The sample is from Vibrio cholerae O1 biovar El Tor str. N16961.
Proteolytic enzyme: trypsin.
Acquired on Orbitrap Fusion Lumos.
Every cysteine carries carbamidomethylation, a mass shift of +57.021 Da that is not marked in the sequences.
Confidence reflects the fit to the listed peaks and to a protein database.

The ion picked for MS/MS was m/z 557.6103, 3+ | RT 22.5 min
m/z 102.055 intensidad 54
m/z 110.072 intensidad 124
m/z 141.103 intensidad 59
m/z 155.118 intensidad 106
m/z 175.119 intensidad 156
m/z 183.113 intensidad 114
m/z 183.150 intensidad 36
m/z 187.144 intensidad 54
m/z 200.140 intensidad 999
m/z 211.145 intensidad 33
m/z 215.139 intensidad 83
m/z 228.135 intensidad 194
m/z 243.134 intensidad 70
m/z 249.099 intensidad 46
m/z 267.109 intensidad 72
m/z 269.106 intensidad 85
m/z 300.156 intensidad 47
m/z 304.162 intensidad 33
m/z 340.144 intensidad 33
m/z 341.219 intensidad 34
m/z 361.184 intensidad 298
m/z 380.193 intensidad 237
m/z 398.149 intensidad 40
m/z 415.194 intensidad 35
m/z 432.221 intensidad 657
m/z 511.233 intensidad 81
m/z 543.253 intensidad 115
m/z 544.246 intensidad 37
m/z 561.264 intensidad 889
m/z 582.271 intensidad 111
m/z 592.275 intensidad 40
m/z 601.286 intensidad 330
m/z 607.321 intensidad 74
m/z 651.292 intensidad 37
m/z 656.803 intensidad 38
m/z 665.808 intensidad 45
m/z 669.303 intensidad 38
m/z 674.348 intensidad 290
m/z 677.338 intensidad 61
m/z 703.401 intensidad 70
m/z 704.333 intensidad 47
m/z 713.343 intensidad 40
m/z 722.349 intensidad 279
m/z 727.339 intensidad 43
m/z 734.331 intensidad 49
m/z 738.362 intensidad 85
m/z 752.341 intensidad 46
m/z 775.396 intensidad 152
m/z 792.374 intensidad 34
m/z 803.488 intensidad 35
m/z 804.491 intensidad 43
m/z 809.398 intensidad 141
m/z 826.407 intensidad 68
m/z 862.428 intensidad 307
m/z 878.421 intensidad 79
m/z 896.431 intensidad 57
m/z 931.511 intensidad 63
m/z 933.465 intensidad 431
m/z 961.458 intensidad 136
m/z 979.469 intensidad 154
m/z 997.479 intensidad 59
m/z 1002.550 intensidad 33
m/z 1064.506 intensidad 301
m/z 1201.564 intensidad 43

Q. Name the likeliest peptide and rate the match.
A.
- NILEHMASTLEAGER (99%)

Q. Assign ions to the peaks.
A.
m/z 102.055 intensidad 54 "immonium E"
m/z 110.072 intensidad 124 "immonium H"
m/z 141.103 intensidad 59 "?"
m/z 155.118 intensidad 106 "?"
m/z 175.119 intensidad 156 "y1"
m/z 183.113 intensidad 114 "?"
m/z 183.150 intensidad 36 "?"
m/z 187.144 intensidad 54 "int(TL-CO)"
m/z 200.140 intensidad 999 "a2"
m/z 211.145 intensidad 33 "?"
m/z 215.139 intensidad 83 "int(TL)"
m/z 228.135 intensidad 194 "b2"
m/z 243.134 intensidad 70 "int(LE)"
m/z 249.099 intensidad 46 "int(EH-H2O)"
m/z 267.109 intensidad 72 "int(EH)"
m/z 269.106 intensidad 85 "int(HM)"
m/z 300.156 intensidad 47 "?"
m/z 304.162 intensidad 33 "y2"
m/z 340.144 intensidad 33 "int(HMA)"
m/z 341.219 intensidad 34 "b3"
m/z 361.184 intensidad 298 "y3"
m/z 380.193 intensidad 237 "int(LEH)"
m/z 398.149 intensidad 40 "int(EHM)"
m/z 415.194 intensidad 35 "y4-NH3"
m/z 432.221 intensidad 657 "y4"
m/z 511.233 intensidad 81 "int(LEHM)"
m/z 543.253 intensidad 115 "y5-H2O"
m/z 544.246 intensidad 37 "?"
m/z 561.264 intensidad 889 "y5"
m/z 582.271 intensidad 111 "?"
m/z 592.275 intensidad 40 "y11-H2O(2+)"
m/z 601.286 intensidad 330 "y11(2+)"
m/z 607.321 intensidad 74 "b5"
m/z 651.292 intensidad 37 "?"
m/z 656.803 intensidad 38 "y12-H2O(2+)"
m/z 665.808 intensidad 45 "y12(2+)"
m/z 669.303 intensidad 38 "?"
m/z 674.348 intensidad 290 "y6"
m/z 677.338 intensidad 61 "?"
m/z 703.401 intensidad 70 "?"
m/z 704.333 intensidad 47 "?"
m/z 713.343 intensidad 40 "y13-H2O(2+)"
m/z 722.349 intensidad 279 "y13(2+)"
m/z 727.339 intensidad 43 "?"
m/z 734.331 intensidad 49 "?"
m/z 738.362 intensidad 85 "b6"
m/z 752.341 intensidad 46 "?"
m/z 775.396 intensidad 152 "y7"
m/z 792.374 intensidad 34 "b7-NH3"
m/z 803.488 intensidad 35 "?"
m/z 804.491 intensidad 43 "?"
m/z 809.398 intensidad 141 "b7"
m/z 826.407 intensidad 68 "?"
m/z 862.428 intensidad 307 "y8"
m/z 878.421 intensidad 79 "b8-H2O"
m/z 896.431 intensidad 57 "b8"
m/z 931.511 intensidad 63 "?"
m/z 933.465 intensidad 431 "y9"
m/z 961.458 intensidad 136 "?"
m/z 979.469 intensidad 154 "b9-H2O"
m/z 997.479 intensidad 59 "b9"
m/z 1002.550 intensidad 33 "?"
m/z 1064.506 intensidad 301 "y10"
m/z 1201.564 intensidad 43 "y11"

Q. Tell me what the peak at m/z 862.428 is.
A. m/z 862.428, ion y8, the last 8 residues (STLEAGER), charge 1+.

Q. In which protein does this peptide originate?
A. Integration host factor subunit beta (ihfB, Q9KQT4), residues 28 to 42.